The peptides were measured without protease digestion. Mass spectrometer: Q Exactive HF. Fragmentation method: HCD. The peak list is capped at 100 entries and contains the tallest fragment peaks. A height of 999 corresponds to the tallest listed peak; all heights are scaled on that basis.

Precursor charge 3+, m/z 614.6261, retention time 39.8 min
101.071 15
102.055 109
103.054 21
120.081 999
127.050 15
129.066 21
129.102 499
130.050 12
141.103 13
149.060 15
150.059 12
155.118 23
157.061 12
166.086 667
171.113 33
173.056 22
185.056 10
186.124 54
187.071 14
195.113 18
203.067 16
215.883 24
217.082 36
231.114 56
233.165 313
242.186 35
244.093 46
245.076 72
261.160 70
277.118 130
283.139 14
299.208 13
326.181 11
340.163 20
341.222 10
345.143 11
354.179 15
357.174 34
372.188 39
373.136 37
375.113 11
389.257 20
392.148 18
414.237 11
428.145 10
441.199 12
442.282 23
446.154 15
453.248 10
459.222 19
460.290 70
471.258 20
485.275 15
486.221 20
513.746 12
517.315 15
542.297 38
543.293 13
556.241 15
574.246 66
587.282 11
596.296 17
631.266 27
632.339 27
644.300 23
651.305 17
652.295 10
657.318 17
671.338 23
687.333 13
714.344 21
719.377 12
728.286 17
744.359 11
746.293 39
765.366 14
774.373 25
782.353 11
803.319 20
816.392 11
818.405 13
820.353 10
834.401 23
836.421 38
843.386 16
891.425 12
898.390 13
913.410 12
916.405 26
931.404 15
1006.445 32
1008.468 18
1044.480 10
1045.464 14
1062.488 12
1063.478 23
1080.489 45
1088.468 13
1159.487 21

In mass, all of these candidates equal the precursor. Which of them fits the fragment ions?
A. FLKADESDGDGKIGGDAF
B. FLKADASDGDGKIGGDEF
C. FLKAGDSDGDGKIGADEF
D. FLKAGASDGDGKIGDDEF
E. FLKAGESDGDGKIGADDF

Choice C, FLKAGDSDGDGKIGADEF. How many b and y ions match? 4 for A, 6 for B, 16 for C, 6 for D and 6 for E.

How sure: confident
Ions assigned: immonium F 120.081, y(1) 166.086, a(2) 233.165, y(2)-H2O 277.118, immonium E 102.055, int DE 245.076, b(4) 460.290, b(2) 261.160, b(3)-H2O++ 186.124, int AGD 244.093, int KAGD 372.188, y(8) 836.421, int GADE 373.136, int DE-CO 217.082, int LK 242.186, int IG 171.113, b(10) 1006.445, b(6) 632.339, b(16)++ 774.373, b(11) 1063.478, b(4)-H2O 442.282, b(8) 834.401, int GD 173.056, int AG 129.066, b(3) 389.257, y(10) 1008.468, y(3)-H2O 392.148, b(12)++ 596.296, y(6) 651.305, int DS 203.067, b(5) 517.315, int AG-CO 101.071, int AD 187.071, b(11)-H2O 1045.464, b(16)-H2O++ 765.366, y(8)-H2O 818.405, int GKI 299.208, b(9) 891.425, b(7) 719.377, y(16)-H2O++ 782.353, b(8)-H2O 816.392, int GDSD 375.113, int DGKI 414.237, b(12)-H2O++ 587.282, int DS-H2O 185.056